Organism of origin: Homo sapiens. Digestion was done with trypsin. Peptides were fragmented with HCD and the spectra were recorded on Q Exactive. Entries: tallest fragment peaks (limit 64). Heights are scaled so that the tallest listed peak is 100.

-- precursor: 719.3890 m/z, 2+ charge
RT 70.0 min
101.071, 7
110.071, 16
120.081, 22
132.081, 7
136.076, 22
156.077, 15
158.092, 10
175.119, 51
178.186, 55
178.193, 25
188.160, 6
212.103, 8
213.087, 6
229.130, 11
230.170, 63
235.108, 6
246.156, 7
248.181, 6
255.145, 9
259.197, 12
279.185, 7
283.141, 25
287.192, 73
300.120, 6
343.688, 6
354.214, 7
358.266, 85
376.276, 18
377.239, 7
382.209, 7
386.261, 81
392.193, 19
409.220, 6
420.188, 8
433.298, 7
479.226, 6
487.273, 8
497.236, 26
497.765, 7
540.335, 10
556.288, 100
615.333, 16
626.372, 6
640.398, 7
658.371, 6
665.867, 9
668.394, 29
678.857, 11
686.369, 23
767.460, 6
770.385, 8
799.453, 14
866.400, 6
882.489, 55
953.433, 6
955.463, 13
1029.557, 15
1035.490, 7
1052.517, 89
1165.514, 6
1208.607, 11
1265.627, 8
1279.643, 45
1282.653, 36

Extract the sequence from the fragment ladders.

For the precursor at m/z 719.3890 in charge state 2+, the neutral mass is 1436.763 Da.

Stepping through the y ions from the C-terminus, beginning from water plus a proton (19.018):
y1 175.119: +156.101 = R
y2 246.156: +71.037 = A
y3 409.220: +163.064 = Y
y4 556.288: +147.068 = F
y6 770.385: +214.097 = a gap that may be D + V (this step gives no order)
y8 955.463: +185.078 = a gap that may be A + N, or G + Q (this step gives no order)
y9 1052.517: +97.054 = P
What is left from the last y ion to MH+: 385.25 = a gap that may be R, or G + V, after taking off the terminal +229.16 (this step gives no order)

b series from the N-terminal end, starting value H+ (1.007):
b1 287.192: +286.185 = G with the terminal +229.16
b2 386.261: +99.069 = V
b4 540.335: +154.074 = a gap that may be G + P (this step gives no order)
b5 668.394: +128.059 = Q
b6 767.460: +99.066 = V
b7 882.489: +115.029 = D
b8 1029.557: +147.068 = F
From the last b ion to the whole peptide (MH+, less water): 390.20 = a gap that this step does not resolve

Across the two ladders, b 540.335 to the complement of y 955.463: 57.02 = G

[TMT6plex]-GVPGQVDFYAR matches; calculated mass 1436.762 Da.

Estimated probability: 99%
Interpreted peaks: 101.071 Q immonium, 120.081 F immonium, 136.076 Y immonium, 158.092 y1-17, 175.119 y1, 229.130 y2-17, 230.170 whole tag, 235.108 internal-YA, 246.156 y2, 259.197 a1, 283.141 internal-PGQ, 287.192 b1, 358.266 a2, 382.209 internal-VPGQ, 386.261 b2, 392.193 y3-17, 409.220 y3, 497.236 internal-PGQVD, 540.335 b4, 556.288 y4, 640.398 a5, 668.394 b5, 767.460 b6, 770.385 y6, 882.489 b7, 955.463 y8, 1029.557 b8, 1035.490 y9-17, 1052.517 y9